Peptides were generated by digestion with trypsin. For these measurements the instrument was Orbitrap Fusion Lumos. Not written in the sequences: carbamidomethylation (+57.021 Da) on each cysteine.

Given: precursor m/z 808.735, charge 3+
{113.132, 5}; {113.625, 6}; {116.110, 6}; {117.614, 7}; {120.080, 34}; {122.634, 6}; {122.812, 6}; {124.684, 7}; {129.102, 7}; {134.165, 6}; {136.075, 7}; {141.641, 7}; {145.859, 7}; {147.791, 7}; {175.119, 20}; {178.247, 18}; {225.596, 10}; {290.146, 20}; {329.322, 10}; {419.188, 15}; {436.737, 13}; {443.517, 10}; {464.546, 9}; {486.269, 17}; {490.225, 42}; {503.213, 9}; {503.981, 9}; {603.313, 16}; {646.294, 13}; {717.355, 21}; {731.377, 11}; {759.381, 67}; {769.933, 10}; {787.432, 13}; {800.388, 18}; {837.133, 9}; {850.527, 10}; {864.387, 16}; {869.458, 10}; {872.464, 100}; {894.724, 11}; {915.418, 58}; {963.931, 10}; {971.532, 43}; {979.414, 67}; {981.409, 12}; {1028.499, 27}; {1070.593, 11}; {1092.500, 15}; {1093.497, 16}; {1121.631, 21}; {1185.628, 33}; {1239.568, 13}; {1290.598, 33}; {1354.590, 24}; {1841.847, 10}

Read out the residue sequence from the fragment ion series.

The neutral mass of the precursor (m/z 808.735, 3+) is 2423.183 Da.

Take water plus a proton (19.018) as the start and read the y series from the C-terminus:
y1 175.119: +156.101 = R
y2 290.146: +115.027 = D
y3 419.188: +129.042 = E
y4 490.225: +71.037 = A
y5 603.313: +113.088 = L/I
y6 717.355: +114.042 = N
y7 864.387: +147.032 = M(+15.99)
y8 979.414: +115.027 = D
y9 1092.500: +113.086 = L/I
y10 1239.568: +147.068 = F
y11 1354.590: +115.022 = D
From the last y ion to the intact peptide (MH+): 1069.60 = a stretch that the mass alone does not identify

Reading from the N-terminal end, the b series starts at a proton (1.007):
b? 646.294: +645.287 = a stretch that the mass alone does not identify
b? 759.381: +113.087 = L/I
b? 872.464: +113.083 = L/I
b? 971.532: +99.068 = V
b? 1070.593: +99.061 = V
b? 1185.628: +115.035 = D

Partial sequence: <gap 645.287>LLVVDFLDM[+15.9949]NLAEDR. Mass does not tell L from I, so L stands for either.

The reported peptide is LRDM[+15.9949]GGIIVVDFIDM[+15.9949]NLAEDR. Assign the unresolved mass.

645.287 = LRDM[+15.9949]GG (calculated 645.290)
Its calculated mass is 2423.182 Da, and the precursor gives 2423.183.

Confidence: 99%
Peak assignments: 175.12 = y1, 290.15 = y2, 419.19 = y3, 490.23 = y4, 603.31 = y5, 717.36 = y6, 864.39 = y7, 979.41 = y8, 1092.50 = y9, 1239.57 = y10, 1354.59 = y11, 646.29 = b6, 759.38 = b7, 872.46 = b8, 436.74 = b8²⁺, 971.53 = b9, 486.27 = b9²⁺, 1070.59 = b10, 1185.63 = b11, 800.39 = y7-CH4SO, 915.42 = y8-CH4SO, 1028.50 = y9-CH4SO, 1290.60 = y11-CH4SO, 1121.63 = b11-CH4SO, 120.08 = imm(F), 1093.50 = y9 iso1